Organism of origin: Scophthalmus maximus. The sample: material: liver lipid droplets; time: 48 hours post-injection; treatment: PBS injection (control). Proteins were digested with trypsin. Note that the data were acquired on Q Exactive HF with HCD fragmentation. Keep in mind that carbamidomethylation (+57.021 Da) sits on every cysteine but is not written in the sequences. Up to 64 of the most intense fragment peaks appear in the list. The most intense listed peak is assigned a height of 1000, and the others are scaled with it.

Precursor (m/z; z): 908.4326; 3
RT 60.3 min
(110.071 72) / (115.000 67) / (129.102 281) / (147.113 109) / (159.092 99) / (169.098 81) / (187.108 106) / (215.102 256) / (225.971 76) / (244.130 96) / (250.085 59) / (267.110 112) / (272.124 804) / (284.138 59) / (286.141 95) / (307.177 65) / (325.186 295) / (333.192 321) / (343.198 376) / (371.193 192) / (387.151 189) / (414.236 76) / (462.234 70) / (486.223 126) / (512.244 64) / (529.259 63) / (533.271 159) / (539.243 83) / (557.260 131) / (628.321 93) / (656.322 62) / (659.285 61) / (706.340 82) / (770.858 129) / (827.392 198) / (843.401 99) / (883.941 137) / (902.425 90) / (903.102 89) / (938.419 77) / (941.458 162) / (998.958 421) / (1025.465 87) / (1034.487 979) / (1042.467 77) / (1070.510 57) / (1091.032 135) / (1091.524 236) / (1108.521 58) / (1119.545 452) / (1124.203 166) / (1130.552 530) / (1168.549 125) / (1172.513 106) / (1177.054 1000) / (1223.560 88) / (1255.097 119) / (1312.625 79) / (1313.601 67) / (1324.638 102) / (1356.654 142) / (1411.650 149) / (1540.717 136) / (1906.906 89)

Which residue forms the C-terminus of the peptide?
K = lysine.

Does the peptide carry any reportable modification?
Yes. Modification entry: deamidation on N5.

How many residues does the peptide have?
Length: 26 residues.

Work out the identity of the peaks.
147.113 = y1 +K; 333.192 = y2 +W; 462.234 = y3 +E; 533.271 = y4 +A; 1130.552 = y10; 1324.638 = y12 +GH; 1411.650 = y13 +S; 706.340 = y13++; 1540.717 = y14 +E; 770.858 = y14++; 827.392 = y15++ +I; 883.941 = y16++ +L; 941.458 = y17++ +D; 998.958 = y18++ +D; 1034.487 = y19++ +A; 1091.032 = y20++ +L; 1119.545 = y21++ +G; 1177.054 = y22++ +N(+0.98); 1255.097 = y24++ +GV; 215.102 = b2 +VD; 272.124 = b3 +G; 371.193 = b4 +V; 486.223 = b5 +N(+0.98); 656.322 = b7 +GL; 1070.510 = b11; 1312.625 = b13 +IE; 129.102 = y1-H2O; 557.260 = y10-NH3++; 1025.465 = y19-H2O++; 1168.549 = y22-NH3++; 187.108 = a2; 244.130 = a3; 343.198 = a4; 902.425 = p-H2O+++; 286.141 = int(N(+0.98)GL); 387.151 = int(DGVN(+0.98)); 110.071 = imm H; 159.092 = imm W

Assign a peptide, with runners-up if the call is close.
1. VDGVN(+0.98)GLADDLIESGHPENASVAEWK	secure, 99%

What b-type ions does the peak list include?
b2, b3, b4, b5, b7, b11 and b13.

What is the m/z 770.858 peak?
m/z 770.858 is labelled y14++, which refers to the last 14 residues (ESGHPENASVAEWK), charge 2+.